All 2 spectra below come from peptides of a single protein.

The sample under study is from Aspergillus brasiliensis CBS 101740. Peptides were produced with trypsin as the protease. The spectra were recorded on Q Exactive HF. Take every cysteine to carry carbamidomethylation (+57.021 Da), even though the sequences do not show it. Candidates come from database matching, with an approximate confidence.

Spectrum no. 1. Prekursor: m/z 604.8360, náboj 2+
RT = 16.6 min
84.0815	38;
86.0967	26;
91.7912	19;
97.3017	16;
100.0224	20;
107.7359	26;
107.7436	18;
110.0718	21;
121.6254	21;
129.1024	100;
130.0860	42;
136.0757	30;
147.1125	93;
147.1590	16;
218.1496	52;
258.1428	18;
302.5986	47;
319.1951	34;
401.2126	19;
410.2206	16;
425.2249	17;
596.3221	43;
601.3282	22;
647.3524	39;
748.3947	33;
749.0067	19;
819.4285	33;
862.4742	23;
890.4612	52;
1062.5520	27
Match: RLYVDTAATAK
Confidence: high
Peaks accounted for: 147.1125 [y1], 218.1496 [y2], 319.1951 [y3], 647.3524 [b5], 748.3947 [b6], 819.4285 [b7], 410.2206 [b7^2+], 890.4612 [b8], 1062.5520 [b10], 129.1024 [y1-18], 130.0860 [y1-17], 401.2126 [b7-18^2+], 862.4742 [a8], 596.3221 [precursor-17^2+], 84.0815 [K-17 immonium], 86.0967 [L/I immonium], 136.0757 [Y immonium]

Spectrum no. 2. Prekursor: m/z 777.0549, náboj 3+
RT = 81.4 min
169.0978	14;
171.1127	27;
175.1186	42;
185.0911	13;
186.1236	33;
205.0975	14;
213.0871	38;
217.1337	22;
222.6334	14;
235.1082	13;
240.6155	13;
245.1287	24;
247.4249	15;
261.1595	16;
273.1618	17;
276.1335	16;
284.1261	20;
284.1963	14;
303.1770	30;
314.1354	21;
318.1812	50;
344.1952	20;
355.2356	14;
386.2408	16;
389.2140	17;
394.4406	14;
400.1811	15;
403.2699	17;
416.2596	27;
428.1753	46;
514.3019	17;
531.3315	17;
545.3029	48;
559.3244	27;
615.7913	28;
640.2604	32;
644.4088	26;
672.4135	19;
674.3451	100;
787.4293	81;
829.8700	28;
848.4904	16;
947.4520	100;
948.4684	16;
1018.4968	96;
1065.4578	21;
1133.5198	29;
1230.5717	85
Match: FGLLAGLPTDNPDACLEEIQR
Confidence: high
Peaks accounted for: 175.1186 [y1], 303.1770 [y2], 416.2596 [y3], 545.3029 [y4], 674.3451 [y5], 787.4293 [y6], 947.4520 [y7], 1018.4968 [y8], 1133.5198 [y9], 1230.5717 [y10], 615.7913 [y10^2+], 205.0975 [b2], 318.1812 [b3], 559.3244 [b6], 672.4135 [b7], 531.3315 [a6], 644.4088 [a7], 171.1127 [int. GL], 185.0911 [int. PD-28], 213.0871 [int. PD], 284.1261 [int. PDA], 284.1963 [int. GLL], 314.1354 [int. PTD], 355.2356 [int. GLLA], 428.1753 [int. PTDN], 640.2604 [int. PTDNPD]

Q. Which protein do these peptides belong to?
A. 6-methylsalicylate decarboxylase (ASPBRDRAFT_35316, A0A1L9U3N5).

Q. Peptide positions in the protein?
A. FGLLAGLPTDNPDACLEEIQR (94-114), RLYVDTAATAK (248-258).

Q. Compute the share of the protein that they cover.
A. Covered: 32 of 335 residues = 10%.